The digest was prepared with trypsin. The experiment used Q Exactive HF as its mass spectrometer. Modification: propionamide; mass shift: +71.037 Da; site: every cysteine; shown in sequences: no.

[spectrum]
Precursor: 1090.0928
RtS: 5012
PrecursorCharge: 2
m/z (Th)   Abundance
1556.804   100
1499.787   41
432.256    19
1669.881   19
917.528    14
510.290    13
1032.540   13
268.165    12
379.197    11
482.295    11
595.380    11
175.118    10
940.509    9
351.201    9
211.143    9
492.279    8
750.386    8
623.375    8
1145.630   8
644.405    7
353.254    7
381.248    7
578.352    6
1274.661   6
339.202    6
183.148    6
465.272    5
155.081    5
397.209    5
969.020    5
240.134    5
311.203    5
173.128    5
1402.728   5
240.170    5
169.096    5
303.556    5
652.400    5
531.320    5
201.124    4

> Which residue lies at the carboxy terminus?
Arginine, R.

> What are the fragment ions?
* 175.118 = y1 +R
* 432.256 = y4 +GTV
* 531.320 = y5 +V
* 644.405 = y6 +L
* 917.528 = y8 +SW
* 1032.540 = y9 +D
* 1145.630 = y10 +L
* 1274.661 = y11 +E
* 1402.728 = y12 +Q
* 1499.787 = y13 +P
* 750.386 = y13 2+
* 1556.804 = y14 +G
* 1669.881 = y15 +L
* 940.509 = y17 2+ +PL
* 969.020 = y18 2+ +G
* 397.209 = b4
* 510.290 = b5 +L
* 623.375 = b6 +L
* 379.197 = b4-H2O
* 492.279 = b5-H2O
* 482.295 = a5
* 595.380 = a6
* 155.081 = int. GP
* 173.128 = int. TV-CO
* 183.148 = int. PL-CO
* 201.124 = int. TV
* 211.143 = int. PL
* 268.165 = int. GPL
* 381.248 = int. GPLL

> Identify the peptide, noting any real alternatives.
{"LEGPLLGPQELDSWLVGTVR": "99%"}

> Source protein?
Acyl-CoA-binding domain-containing protein 4 (ACBD4, Q2KHT9), residues 219 to 238.

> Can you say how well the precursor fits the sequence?
Using the theoretical m/z of 1090.0915, one obtains an error of +1.2 ppm.

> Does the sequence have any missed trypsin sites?
Missed cleavages: none.